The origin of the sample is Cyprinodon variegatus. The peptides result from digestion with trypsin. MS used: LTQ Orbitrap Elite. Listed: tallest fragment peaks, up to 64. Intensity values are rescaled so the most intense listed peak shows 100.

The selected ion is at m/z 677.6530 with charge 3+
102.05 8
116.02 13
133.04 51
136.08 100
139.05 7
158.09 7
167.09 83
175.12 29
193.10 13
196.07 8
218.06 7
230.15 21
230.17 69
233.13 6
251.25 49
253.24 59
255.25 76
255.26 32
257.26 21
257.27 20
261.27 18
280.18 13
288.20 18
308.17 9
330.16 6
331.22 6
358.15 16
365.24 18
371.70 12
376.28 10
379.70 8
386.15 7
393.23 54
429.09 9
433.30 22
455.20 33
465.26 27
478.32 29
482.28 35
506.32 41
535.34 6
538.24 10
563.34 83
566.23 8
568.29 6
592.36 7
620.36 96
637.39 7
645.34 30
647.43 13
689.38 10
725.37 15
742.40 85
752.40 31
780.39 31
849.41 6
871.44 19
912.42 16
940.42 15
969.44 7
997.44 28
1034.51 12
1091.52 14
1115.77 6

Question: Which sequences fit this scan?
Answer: [TMT6plex]-YIGGC[Carbamidomethyl]C[Carbamidomethyl]GYEPYH[Carbamidomethyl]IR
Estimated confidence: 90%
Alternatives: none close

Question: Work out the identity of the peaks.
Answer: 175.12 [y1], 288.20 [y2], 482.28 [y3], 645.34 [y4], 742.40 [y5], 371.70 [y5(2+)], 871.44 [y6], 1034.51 [y7], 1091.52 [y8], 393.23 [b1], 506.32 [b2], 563.34 [b3], 620.36 [b4], 780.39 [b5], 940.42 [b6], 997.44 [b7], 158.09 [y1-17], 465.26 [y3-17], 233.13 [y3-17(2+)], 725.37 [y5-17], 365.24 [a1], 478.32 [a2], 535.34 [a3], 592.36 [a4], 752.40 [a5], 912.42 [a6], 969.44 [a7], 218.06 [internal GC[Carbamidomethyl]], 280.18 [internal H[Carbamidomethyl]I-28], 308.17 [internal H[Carbamidomethyl]I], 330.16 [internal YH[Carbamidomethyl]-28], 358.15 [internal YH[Carbamidomethyl]], 455.20 [internal PYH[Carbamidomethyl]], 568.29 [internal PYH[Carbamidomethyl]I], 102.05 [immonium E], 133.04 [immonium C(cam)], 136.08 [immonium Y], 230.17 [intact tag]

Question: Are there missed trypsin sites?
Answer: It has none.

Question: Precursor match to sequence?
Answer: Since the calculated m/z is 677.6520, the error works out to +1.5 ppm.